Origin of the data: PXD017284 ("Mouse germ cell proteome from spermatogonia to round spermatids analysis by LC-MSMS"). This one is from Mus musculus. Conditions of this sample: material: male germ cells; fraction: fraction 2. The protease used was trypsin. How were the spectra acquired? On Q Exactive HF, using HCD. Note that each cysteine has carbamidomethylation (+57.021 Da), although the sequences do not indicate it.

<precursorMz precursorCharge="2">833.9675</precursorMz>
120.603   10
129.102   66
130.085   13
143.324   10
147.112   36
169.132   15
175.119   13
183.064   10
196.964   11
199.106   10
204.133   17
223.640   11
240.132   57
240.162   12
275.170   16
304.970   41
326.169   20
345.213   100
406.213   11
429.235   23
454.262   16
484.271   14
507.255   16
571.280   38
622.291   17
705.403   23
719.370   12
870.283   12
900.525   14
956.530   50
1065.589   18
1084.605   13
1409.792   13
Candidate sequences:
  EKPVEKPAVSTGVPTK (strong)
Modifications: none
Mass error: -5.8 ppm
Cleavages seen: 6 of 15
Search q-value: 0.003
Measured neutral mass: 1665.920 Da
Order not shown by the fragments: E1-K2, P3-V4, E5-K6, P7-S10, T11-V13, P14-T15
Ions assigned: y3+ 345.213, y1-H2O+ 129.102, b2-H2O+ 240.132, y10+ 956.530, y1+ 147.112, y14++ 705.403, int PVE 326.169, b10+ 1065.589, b4+ 454.262, y5-NH3+ 484.271, y1-NH3+ 130.085, y14+ 1409.792, int PT 199.106